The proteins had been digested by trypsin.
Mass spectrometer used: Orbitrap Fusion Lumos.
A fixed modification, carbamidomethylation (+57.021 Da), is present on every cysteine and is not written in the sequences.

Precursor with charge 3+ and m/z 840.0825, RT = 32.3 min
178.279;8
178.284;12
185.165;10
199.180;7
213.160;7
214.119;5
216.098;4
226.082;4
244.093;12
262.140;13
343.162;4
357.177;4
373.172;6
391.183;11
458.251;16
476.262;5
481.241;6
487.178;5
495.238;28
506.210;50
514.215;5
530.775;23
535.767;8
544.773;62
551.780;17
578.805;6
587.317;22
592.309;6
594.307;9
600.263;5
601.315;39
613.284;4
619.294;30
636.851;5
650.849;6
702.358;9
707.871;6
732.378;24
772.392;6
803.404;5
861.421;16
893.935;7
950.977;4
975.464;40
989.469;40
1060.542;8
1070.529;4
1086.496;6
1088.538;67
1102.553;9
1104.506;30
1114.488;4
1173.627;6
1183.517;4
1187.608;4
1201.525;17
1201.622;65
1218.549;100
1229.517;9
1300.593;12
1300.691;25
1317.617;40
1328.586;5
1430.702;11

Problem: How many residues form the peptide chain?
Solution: Its length is 22 residues.

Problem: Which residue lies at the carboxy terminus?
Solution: K, lysine.

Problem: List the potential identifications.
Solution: (-17.03)-QVKHPETGEVLVNENELIDEDK - 99%

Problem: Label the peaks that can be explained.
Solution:
internal VL-CO: 185.165
internal VL: 213.160
internal VN: 214.119
internal NE-CO: 216.098
internal NE-H2O: 226.082
internal NE: 244.093
y2: 262.140
internal VNE: 343.162
internal NEL: 357.177
y3-H2O: 373.172
y3: 391.183
b4-H2O: 458.251
b4: 476.262
internal NENE: 487.178
b9++: 495.238
y4: 506.210
internal PETGE: 514.215
b10-H2O++: 535.767
b10++: 544.773
b11-H2O++: 592.309
b11++: 601.315
internal PETGEV: 613.284
y5: 619.294
b12++: 650.849
b6: 702.358
b13++: 707.871
y6: 732.378
b14++: 772.392
b7: 803.404
y7: 861.421
b16++: 893.935
y8: 975.464
b9: 989.469
a10: 1060.542
b10-H2O: 1070.529
y9-H2O: 1086.496
b10: 1088.538
y9: 1104.506
a11: 1173.627
y10-NH3: 1201.525
b11: 1201.622
y10: 1218.549
y11-NH3: 1300.593
b12: 1300.691
y11: 1317.617
y12: 1430.702

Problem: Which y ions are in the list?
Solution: y2, y3, y4, y5, y6, y7, y8, y9, y10, y11 and y12.